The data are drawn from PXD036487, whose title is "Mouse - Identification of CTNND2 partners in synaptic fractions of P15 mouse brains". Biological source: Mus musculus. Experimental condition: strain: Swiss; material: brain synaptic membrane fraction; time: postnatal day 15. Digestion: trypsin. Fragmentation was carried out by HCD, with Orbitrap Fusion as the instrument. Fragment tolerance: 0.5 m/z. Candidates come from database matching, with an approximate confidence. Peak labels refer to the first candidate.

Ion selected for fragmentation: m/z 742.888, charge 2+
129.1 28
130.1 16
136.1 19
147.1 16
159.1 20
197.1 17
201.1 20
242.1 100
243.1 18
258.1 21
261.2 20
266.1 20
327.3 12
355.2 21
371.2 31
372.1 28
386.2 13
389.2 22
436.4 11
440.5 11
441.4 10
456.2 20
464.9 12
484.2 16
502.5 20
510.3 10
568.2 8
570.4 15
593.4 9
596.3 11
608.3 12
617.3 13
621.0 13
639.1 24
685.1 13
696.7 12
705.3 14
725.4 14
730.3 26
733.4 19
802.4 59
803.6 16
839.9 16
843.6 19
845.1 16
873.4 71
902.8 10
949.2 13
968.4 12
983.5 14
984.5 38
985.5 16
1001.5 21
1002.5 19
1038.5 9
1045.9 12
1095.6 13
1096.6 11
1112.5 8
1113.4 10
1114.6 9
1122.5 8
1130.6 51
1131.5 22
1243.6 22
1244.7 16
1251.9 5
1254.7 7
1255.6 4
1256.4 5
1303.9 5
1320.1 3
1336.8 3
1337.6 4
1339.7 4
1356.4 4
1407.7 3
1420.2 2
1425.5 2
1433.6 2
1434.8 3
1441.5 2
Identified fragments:
b2	129.1
y1	147.1
b3	242.1
y2	261.2
a4	327.3
b4	355.2
y3-18	371.2
y3	389.2
a5	456.2
b5	484.2
y5	617.3
y7	802.4
y7 M+1	803.6
y8	873.4
b10	983.5
y9-17	984.5
y9-17 M+1	985.5
y9	1001.5
y10-18	1112.5
y10	1130.6
y10 M+1	1131.5
y11	1243.6
y11 M+1	1244.7
y12-17	1339.7
Best candidate: GALLEQAGQDIQNK (very high)
Modifications: none | Chemical formula: C62H105N19O23 | Calculated mass: 1483.7631 Da | Intensity explained: 49% | From protein: Capping protein, Arp2/3 and myosin-I linker protein 3 (Carmil3, Q3UFQ8) | Species: Mus musculus | Precursor neutral mass: 1483.761 Da | Stretches of unproven order: G1-A2, G8-Q9